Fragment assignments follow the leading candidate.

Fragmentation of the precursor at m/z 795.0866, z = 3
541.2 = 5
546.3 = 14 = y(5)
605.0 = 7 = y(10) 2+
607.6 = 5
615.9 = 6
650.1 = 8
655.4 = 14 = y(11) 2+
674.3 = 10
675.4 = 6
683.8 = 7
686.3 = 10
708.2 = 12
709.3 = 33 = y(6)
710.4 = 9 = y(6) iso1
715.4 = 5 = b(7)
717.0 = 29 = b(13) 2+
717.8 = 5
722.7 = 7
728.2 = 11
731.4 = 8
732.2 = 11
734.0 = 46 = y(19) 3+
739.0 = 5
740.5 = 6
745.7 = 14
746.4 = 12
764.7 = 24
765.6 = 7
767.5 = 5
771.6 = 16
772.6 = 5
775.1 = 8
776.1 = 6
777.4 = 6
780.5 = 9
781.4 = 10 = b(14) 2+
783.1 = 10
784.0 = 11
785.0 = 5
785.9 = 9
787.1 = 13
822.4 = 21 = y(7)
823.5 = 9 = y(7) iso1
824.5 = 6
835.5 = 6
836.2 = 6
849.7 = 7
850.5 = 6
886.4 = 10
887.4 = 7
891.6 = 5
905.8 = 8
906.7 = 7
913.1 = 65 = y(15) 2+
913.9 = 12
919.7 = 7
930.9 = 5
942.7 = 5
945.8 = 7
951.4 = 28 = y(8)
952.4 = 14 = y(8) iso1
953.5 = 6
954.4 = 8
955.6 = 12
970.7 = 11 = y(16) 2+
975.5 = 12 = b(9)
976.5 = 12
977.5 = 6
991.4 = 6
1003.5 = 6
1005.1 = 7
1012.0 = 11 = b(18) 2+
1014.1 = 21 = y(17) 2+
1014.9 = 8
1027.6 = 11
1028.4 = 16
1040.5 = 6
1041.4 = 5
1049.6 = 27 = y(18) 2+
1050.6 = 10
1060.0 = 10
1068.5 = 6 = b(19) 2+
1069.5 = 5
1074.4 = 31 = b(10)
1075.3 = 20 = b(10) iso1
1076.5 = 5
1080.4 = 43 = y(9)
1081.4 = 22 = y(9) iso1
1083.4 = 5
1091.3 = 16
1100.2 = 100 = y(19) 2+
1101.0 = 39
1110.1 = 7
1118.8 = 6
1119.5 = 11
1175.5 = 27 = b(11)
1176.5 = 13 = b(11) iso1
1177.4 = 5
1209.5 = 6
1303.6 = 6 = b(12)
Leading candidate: AITASDRPYVTKEELYANLTK
Estimated probability: 0.99
Elemental formula: C106H171N27O35
Precursor mass error: -2.1 ppm
Intensity explained: 51%
Source protein: EF-hand domain-containing protein (BEMITA_LOCUS213, A0AAI8UUF8)
Protein positions: 701-721
Measured neutral mass: 2382.238 Da

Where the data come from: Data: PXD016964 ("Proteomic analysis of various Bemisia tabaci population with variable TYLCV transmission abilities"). In terms of species, the sample is from Bemisia tabaci. Sample details: material: whole adult insects; medium: cotton seedlings. The sample was digested using trypsin. Instrument for these spectra: LTQ Orbitrap Velos. Fragment m/z values are accurate only to about 0.5.